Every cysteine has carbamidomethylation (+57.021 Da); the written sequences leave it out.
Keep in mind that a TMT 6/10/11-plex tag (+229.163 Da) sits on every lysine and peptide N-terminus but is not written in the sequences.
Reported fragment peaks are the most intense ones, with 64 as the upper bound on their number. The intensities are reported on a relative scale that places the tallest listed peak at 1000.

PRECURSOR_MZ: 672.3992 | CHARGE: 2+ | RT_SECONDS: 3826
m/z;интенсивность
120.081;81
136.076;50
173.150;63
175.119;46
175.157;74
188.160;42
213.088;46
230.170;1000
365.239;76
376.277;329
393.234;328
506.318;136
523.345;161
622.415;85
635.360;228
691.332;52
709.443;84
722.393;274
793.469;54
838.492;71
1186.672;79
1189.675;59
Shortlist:
- YLESVFK	almost certain
Molecular formula: C59[13C]8H104N10[15N]2O16
Intensity explained: 85%
Source protein: Glutathione S-transferase rho (gstr, Q1L907)
Protein positions: 76-82
Precursor neutral mass: 1342.784 Da
Cleavage: one end was not made by the enzyme
Order taken from the database: none
Ions assigned: 376.277 -> y1 +K, 523.345 -> y2 +F, 622.415 -> y3 +V, 709.443 -> y4 +S, 838.492 -> y5 +E, 393.234 -> b1 +Y, 506.318 -> b2 +L, 635.360 -> b3 +E, 722.393 -> b4 +S, 365.239 -> a1, 120.081 -> immonium F, 136.076 -> immonium Y, 230.170 -> whole tag

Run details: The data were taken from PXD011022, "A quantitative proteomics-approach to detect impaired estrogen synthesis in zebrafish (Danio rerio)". Material from Danio rerio was analysed. Sample conditions: material: testis; time: 21 days exposure. Enzyme: trypsin. Measured on Q Exactive.